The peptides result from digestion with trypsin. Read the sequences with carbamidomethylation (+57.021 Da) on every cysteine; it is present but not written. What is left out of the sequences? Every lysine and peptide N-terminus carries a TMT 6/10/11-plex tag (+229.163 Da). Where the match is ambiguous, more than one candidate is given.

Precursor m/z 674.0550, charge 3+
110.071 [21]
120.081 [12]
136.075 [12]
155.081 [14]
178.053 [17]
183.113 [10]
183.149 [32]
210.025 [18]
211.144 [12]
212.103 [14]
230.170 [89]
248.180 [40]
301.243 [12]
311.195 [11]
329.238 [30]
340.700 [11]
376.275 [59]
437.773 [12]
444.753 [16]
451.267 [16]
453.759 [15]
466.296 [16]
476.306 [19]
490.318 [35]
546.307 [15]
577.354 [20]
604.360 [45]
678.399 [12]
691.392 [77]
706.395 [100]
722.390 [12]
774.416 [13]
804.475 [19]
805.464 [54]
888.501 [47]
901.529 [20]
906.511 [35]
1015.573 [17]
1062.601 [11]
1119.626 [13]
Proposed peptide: VFTEVTVGGPLSNNK - near certain
Modified residues: only the fixed ones
Formula: C85[13C]8H152N20[15N]2O27
Calculated mass: 2019.1406 Da
Error: +1.3 ppm
Bond coverage: 14 of 14
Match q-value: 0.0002
Measured neutral mass: 2019.143 Da
What each peak is:
110.071 [21] "none"
120.081 [12] "Imm-F"
136.075 [12] "none"
155.081 [14] "int(GP)"
178.053 [17] "none"
183.113 [10] "none"
183.149 [32] "int(PL-CO)"
210.025 [18] "none"
211.144 [12] "int(PL)"
212.103 [14] "int(GGP)"
230.170 [89] "intact tag"
248.180 [40] "none"
301.243 [12] "a1"
311.195 [11] "none"
329.238 [30] "b1"
340.700 [11] "none"
376.275 [59] "y1"
437.773 [12] "none"
444.753 [16] "none"
451.267 [16] "y6++"
453.759 [15] "none"
466.296 [16] "none"
476.306 [19] "b2"
490.318 [35] "y2"
546.307 [15] "none"
577.354 [20] "b3"
604.360 [45] "y3"
678.399 [12] "a4"
691.392 [77] "y4"
706.395 [100] "b4"
722.390 [12] "none"
774.416 [13] "none"
804.475 [19] "y5"
805.464 [54] "b5"
888.501 [47] "b6-H2O"
901.529 [20] "y6"
906.511 [35] "b6"
1015.573 [17] "y8"
1062.601 [11] "b8"
1119.626 [13] "b9"